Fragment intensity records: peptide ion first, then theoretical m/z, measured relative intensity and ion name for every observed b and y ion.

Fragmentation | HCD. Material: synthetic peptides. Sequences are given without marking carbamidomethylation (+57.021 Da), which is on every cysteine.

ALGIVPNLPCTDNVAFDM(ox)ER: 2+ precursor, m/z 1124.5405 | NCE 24
-----
175.119 → 1 y1
185.128 → 1 b2
242.150 → 5 b3
304.162 → 1 y2
355.234 → 26 b4
451.197 → 3 y3
454.302 → 23 b5
551.355 → 1 b6
566.224 → 3 y4
665.398 → 4 b7
713.292 → 3 y5
735.803 → 5 y12²⁺
778.482 → 18 b8
784.329 → 6 y6
792.345 → 4 y13²⁺
849.367 → 1 y14²⁺
875.535 → 1 b9
883.398 → 1 y7
897.893 → 100 y15²⁺
947.427 → 20 y16²⁺
997.441 → 4 y8
1003.969 → 1 y17²⁺
1032.480 → 3 y18²⁺
1112.468 → 2 y9
1136.613 → 1 b11
1213.515 → 2 y10
1251.640 → 1 b12
1373.546 → 1 y11
1464.752 → 1 b14
1470.599 → 40 y12
1535.789 → 1 b15
1583.683 → 3 y13
1697.726 → 2 y14
1794.779 → 46 y15
1893.847 → 2 y16
-----

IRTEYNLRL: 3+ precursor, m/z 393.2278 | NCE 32
-----
132.102 → 22 y1
186.124 → 3 b3²⁺
270.192 → 22 b2
288.203 → 36 y2
371.240 → 12 b3
401.287 → 45 y3
500.283 → 100 b4
515.330 → 59 y4
532.796 → 9 y8²⁺
663.346 → 13 b5
678.393 → 14 y5
807.436 → 3 y6
-----

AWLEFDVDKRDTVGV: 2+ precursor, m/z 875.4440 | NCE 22
-----
258.124 → 53 b2
445.241 → 53 y8²⁺
500.250 → 23 b4
688.336 → 30 b11²⁺
738.859 → 38 b12²⁺
746.886 → 90 y13²⁺
762.346 → 32 b6
774.447 → 57 y7
788.394 → 100 b13²⁺
816.904 → 25 b14²⁺
861.414 → 23 b7
976.441 → 38 b8
988.542 → 31 y9
1250.638 → 28 y11
-----

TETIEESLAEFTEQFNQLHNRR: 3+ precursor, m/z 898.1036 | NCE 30
-----
175.119 → 6 y1
231.098 → 36 b2
332.145 → 30 b3
574.272 → 3 b5
795.400 → 17 y12²⁺
859.922 → 20 y13²⁺
895.440 → 50 y14²⁺
951.982 → 19 y15²⁺
995.498 → 59 y16²⁺
1060.019 → 61 y17²⁺
1124.541 → 100 y18²⁺
1181.083 → 36 y19²⁺
1231.607 → 42 y20²⁺
-----

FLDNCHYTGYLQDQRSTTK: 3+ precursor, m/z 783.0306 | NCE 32
-----
147.113 → 59 y1
248.160 → 28 y2
261.160 → 34 b2
360.704 → 56 y6²⁺
376.187 → 12 b3
482.246 → 16 y8²⁺
554.729 → 13 b9²⁺
648.831 → 11 y11²⁺
699.355 → 27 y12²⁺
720.400 → 59 y6
780.886 → 33 y13²⁺
835.427 → 48 y7
849.416 → 52 y14²⁺
929.431 → 16 y15²⁺
963.485 → 44 y8
986.453 → 26 y16²⁺
1043.966 → 100 y17²⁺
1050.466 → 20 b17²⁺
1076.569 → 17 y9
1271.515 → 17 b10
1397.702 → 20 y12
-----

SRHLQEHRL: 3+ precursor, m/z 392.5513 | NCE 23
-----
191.103 → 13 b3²⁺
213.135 → 10 y3²⁺
244.140 → 13 b2
247.645 → 13 b4²⁺
288.203 → 8 y2
311.675 → 57 b5²⁺
341.685 → 12 y5²⁺
376.196 → 22 b6²⁺
381.199 → 100 b3
398.227 → 36 y6²⁺
425.262 → 49 y3
444.725 → 5 b7²⁺
466.757 → 14 y7²⁺
494.283 → 37 b4
554.305 → 90 y4
622.342 → 8 b5
682.363 → 42 y5
751.385 → 11 b6
795.447 → 7 y6
-----

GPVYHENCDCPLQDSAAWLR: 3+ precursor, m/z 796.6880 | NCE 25
-----
155.081 → 5 b2
175.119 → 14 y1
254.150 → 5 b3
288.203 → 12 y2
473.741 → 9 y8²⁺
474.282 → 19 y3
536.711 → 13 b9²⁺
545.319 → 23 y4
554.272 → 4 b5
578.809 → 91 y10²⁺
616.357 → 20 y5
616.727 → 31 b10²⁺
658.824 → 12 y11²⁺
665.253 → 23 b11²⁺
683.315 → 6 b6
703.389 → 38 y6
721.795 → 31 b12²⁺
785.824 → 17 b13²⁺
797.358 → 64 b7
818.416 → 100 y7
843.338 → 13 b14²⁺
886.854 → 5 b15²⁺
922.372 → 3 b16²⁺
946.474 → 96 y8
957.388 → 6 b8
957.891 → 8 b17²⁺
986.425 → 3 y16²⁺
1059.558 → 13 y9
1067.957 → 4 y17²⁺
1072.415 → 21 b9
1156.611 → 47 y10
1232.446 → 67 b10
1316.642 → 3 y11
1442.583 → 8 b12
-----

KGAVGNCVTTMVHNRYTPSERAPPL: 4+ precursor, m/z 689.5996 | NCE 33
-----
132.102 → 1 y1
186.124 → 2 b2
229.155 → 8 y2
257.161 → 5 b3
264.150 → 13 b6²⁺
326.207 → 18 y3
344.166 → 22 b7²⁺
356.229 → 16 b4
393.700 → 4 b8²⁺
397.245 → 1 y4
413.251 → 6 b5
433.740 → 8 y8²⁺
444.224 → 17 b9²⁺
494.748 → 1 b10²⁺
513.267 → 11 y13³⁺
527.294 → 20 b6
542.605 → 3 b15³⁺
546.290 → 5 y14³⁺
553.346 → 5 y5
589.970 → 3 y15³⁺
596.959 → 3 b16³⁺
609.802 → 1 b12²⁺
623.653 → 6 y16³⁺
630.642 → 5 b17³⁺
643.846 → 3 y11²⁺
657.335 → 7 y17³⁺
678.332 → 2 b13²⁺
682.388 → 1 y6
687.324 → 44 b7
690.358 → 27 y18³⁺
700.868 → 20 y12²⁺
735.353 → 1 b14²⁺
743.702 → 2 y19³⁺
769.397 → 66 y13²⁺
781.716 → 3 y20³⁺
786.393 → 15 b8
787.051 → 3 b21³⁺
800.723 → 3 y21³⁺
810.730 → 4 b22³⁺
818.931 → 46 y14²⁺
833.746 → 2 y22³⁺
857.425 → 2 y23³⁺
866.473 → 19 y8
875.432 → 1 b24³⁺
876.432 → 5 y24³⁺
884.452 → 36 y15²⁺
887.440 → 5 b9
934.975 → 62 y16²⁺
945.459 → 3 b17²⁺
985.499 → 100 y17²⁺
988.488 → 6 b10
1035.033 → 13 y18²⁺
1115.049 → 3 y19²⁺
1119.529 → 3 b11
1130.584 → 2 y10
1172.070 → 1 y20²⁺
1200.581 → 3 y21²⁺
1218.597 → 2 b12
-----

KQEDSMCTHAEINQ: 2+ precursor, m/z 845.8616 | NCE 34
-----
147.076 → 71 y1
257.161 → 18 b2
261.119 → 48 y2
386.203 → 16 b3
501.230 → 21 b4
559.224 → 40 b9²⁺
594.742 → 47 b10²⁺
659.264 → 100 b11²⁺
711.342 → 16 y6
715.806 → 18 b12²⁺
719.303 → 9 b6
772.827 → 16 b13²⁺
879.333 → 13 b7
980.381 → 23 b8
1117.440 → 12 b9
1188.477 → 22 b10
-----

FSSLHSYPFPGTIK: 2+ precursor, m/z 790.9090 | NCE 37
-----
147.113 → 29 y1
260.197 → 14 y2
361.245 → 11 y3
515.319 → 100 y5
659.315 → 10 b6
759.440 → 33 y7
822.378 → 15 b7
922.503 → 19 y8
1009.535 → 12 y9
1066.499 → 12 b9
-----

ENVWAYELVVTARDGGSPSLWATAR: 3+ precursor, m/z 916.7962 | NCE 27
-----
175.119 → 8 y1
244.093 → 100 b2
343.161 → 70 b3
451.248 → 6 y8²⁺
529.241 → 15 b4
600.278 → 26 b5
687.350 → 6 y13²⁺
722.868 → 11 y14²⁺
763.341 → 4 b6
773.392 → 28 y15²⁺
822.926 → 44 y16²⁺
872.460 → 39 y17²⁺
901.489 → 11 y8
929.003 → 48 y18²⁺
993.524 → 51 y19²⁺
1075.055 → 96 y20²⁺
1102.564 → 17 y11
1104.536 → 6 b9
1110.574 → 95 y21²⁺
1203.604 → 80 b10
1203.614 → 80 y22²⁺
1217.591 → 6 y12
1253.148 → 7 y23²⁺
-----

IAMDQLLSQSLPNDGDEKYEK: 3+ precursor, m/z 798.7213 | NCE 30
-----
147.113 → 15 y1
185.128 → 53 b2
276.155 → 4 y2
348.682 → 6 y5²⁺
431.196 → 6 b4
439.219 → 5 y3
559.254 → 15 b5
567.314 → 9 y4
597.767 → 59 y10²⁺
654.309 → 5 y11²⁺
672.339 → 17 b6
696.356 → 33 y5
697.825 → 7 y12²⁺
761.855 → 6 y13²⁺
785.423 → 11 b7
805.371 → 17 y14²⁺
861.913 → 10 y15²⁺
868.405 → 20 y7
918.455 → 13 y16²⁺
982.484 → 17 y17²⁺
983.432 → 11 y8
1039.997 → 9 y18²⁺
1105.518 → 25 y19²⁺
1141.036 → 18 y20²⁺
1194.527 → 100 y10
1307.611 → 18 y11
1394.643 → 10 y12
1609.734 → 8 y14
-----

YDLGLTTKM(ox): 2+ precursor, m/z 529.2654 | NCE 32
-----
166.053 → 22 y1
279.098 → 100 b2
294.148 → 45 y2
390.220 → 4 y7²⁺
392.182 → 6 b3
395.196 → 33 y3
449.203 → 9 b4
496.244 → 56 y4
562.287 → 2 b5
609.328 → 22 y5
666.349 → 82 y6
779.433 → 49 y7
894.460 → 26 y8
-----